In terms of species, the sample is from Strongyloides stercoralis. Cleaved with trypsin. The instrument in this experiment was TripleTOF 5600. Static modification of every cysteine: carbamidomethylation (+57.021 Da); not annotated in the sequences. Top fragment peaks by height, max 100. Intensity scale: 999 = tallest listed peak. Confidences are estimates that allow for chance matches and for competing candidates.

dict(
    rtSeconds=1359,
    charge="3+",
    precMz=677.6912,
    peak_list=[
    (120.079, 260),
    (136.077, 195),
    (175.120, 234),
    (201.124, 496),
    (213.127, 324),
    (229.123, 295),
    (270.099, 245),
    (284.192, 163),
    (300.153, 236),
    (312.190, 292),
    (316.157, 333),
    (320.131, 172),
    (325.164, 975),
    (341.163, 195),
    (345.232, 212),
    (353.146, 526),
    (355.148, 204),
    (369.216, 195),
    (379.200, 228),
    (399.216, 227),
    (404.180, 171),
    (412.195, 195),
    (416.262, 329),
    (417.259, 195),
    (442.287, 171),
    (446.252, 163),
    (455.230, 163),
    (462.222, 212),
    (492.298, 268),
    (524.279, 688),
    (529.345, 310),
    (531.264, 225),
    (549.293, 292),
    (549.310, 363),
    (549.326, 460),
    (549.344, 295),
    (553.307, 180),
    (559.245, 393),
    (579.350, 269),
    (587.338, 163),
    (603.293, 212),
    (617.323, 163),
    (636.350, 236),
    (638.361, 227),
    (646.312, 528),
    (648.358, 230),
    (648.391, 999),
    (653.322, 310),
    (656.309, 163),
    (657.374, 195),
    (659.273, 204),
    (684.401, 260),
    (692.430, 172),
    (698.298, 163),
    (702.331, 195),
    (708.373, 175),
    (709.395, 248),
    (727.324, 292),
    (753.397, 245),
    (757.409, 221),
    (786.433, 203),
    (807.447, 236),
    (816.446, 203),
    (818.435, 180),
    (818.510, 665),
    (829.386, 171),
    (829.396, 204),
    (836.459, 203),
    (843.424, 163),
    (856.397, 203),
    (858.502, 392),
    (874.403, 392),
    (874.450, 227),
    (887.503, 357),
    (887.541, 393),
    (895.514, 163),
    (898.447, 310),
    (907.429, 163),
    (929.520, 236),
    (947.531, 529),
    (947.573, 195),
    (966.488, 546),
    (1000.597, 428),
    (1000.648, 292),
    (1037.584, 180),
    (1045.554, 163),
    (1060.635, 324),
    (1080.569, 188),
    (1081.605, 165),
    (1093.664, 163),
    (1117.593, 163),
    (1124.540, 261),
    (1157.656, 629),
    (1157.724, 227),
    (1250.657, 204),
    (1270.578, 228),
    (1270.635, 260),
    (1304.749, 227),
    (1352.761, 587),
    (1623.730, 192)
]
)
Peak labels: 120.079 = F immonium; 175.120 = y1; 201.124 = a2; 229.123 = b2; 316.157 = b3; 492.298 = y4; 549.310 = y5; 579.350 = y11²⁺; 648.391 = y6; 727.324 = b8; 818.510 = y8; 856.397 = b9-H2O; 874.403 = b9; 929.520 = y9-H2O; 947.531 = y9; 1060.635 = y10; 1157.656 = y11; 1270.578 = b13; 1304.749 = y12
Top candidate: DISPGDAAFPLEGIVGLGFR, near certain
Modifications: none
Monoisotopic mass: 2030.0473 Da
Precursor error: +2.2 ppm
Share of listed intensity explained: 26%
Bond coverage: 12 of 19
Organism: Strongyloides stercoralis